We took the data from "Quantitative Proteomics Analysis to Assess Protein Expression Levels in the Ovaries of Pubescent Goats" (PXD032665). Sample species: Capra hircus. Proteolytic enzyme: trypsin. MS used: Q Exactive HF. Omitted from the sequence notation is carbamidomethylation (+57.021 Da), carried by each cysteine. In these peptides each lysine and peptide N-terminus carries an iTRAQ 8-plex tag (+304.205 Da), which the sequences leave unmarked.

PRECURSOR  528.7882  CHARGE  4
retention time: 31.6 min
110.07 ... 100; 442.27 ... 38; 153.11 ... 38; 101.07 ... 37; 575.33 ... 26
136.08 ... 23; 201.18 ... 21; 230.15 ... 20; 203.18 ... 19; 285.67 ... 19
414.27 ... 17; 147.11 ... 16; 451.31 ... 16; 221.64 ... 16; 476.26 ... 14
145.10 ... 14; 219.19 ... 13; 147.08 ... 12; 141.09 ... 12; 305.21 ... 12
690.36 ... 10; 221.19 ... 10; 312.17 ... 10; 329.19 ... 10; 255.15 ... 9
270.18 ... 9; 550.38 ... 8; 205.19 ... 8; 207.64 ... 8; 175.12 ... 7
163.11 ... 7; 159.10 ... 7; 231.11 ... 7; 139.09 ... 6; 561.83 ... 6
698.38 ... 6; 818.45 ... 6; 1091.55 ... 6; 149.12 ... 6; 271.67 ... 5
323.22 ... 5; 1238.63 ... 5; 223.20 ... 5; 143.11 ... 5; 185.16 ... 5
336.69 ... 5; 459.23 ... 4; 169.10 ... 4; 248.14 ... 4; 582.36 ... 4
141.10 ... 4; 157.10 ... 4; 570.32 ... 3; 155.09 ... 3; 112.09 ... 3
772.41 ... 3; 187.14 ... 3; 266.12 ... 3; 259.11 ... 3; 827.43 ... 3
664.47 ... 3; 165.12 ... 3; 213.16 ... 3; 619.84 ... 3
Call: HQFGTDKDVFGPR 0.99
Monoisotopic mass: 2111.1373 Da
Intensity explained: 47%
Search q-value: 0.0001
Residues the ladder does not order: G4-D6, G11-P12
Peaks accounted for:
110.07 ... 100 imm H; 442.27 ... 38 b1; 153.11 ... 38 ?; 101.07 ... 37 imm Q; 575.33 ... 26 y5
136.08 ... 23 ?; 201.18 ... 21 ?; 230.15 ... 20 ?; 203.18 ... 19 ?; 285.67 ... 19 b2^2+
414.27 ... 17 a1; 147.11 ... 16 ?; 451.31 ... 16 ?; 221.64 ... 16 b1^2+; 476.26 ... 14 y4
145.10 ... 14 ?; 219.19 ... 13 ?; 147.08 ... 12 ?; 141.09 ... 12 ?; 305.21 ... 12 ?
690.36 ... 10 y6; 221.19 ... 10 ?; 312.17 ... 10 y3-NH3; 329.19 ... 10 y3; 255.15 ... 9 y2-NH3
270.18 ... 9 ?; 550.38 ... 8 ?; 205.19 ... 8 ?; 207.64 ... 8 ?; 175.12 ... 7 y1
163.11 ... 7 ?; 159.10 ... 7 ?; 231.11 ... 7 ?; 139.09 ... 6 ?; 561.83 ... 6 y7^2+
698.38 ... 6 y10^2+; 818.45 ... 6 ?; 1091.55 ... 6 ?; 149.12 ... 6 ?; 271.67 ... 5 ?
323.22 ... 5 ?; 1238.63 ... 5 ?; 223.20 ... 5 ?; 143.11 ... 5 ?; 185.16 ... 5 ?
336.69 ... 5 ?; 459.23 ... 4 y4-NH3; 169.10 ... 4 ?; 248.14 ... 4 ?; 582.36 ... 4 ?
141.10 ... 4 ?; 157.10 ... 4 ?; 570.32 ... 3 b2; 155.09 ... 3 ?; 112.09 ... 3 imm R-NH3
772.41 ... 3 ?; 187.14 ... 3 ?; 266.12 ... 3 ?; 259.11 ... 3 ?; 827.43 ... 3 y12-NH3^2+
664.47 ... 3 ?; 165.12 ... 3 ?; 213.16 ... 3 ?; 619.84 ... 3 ?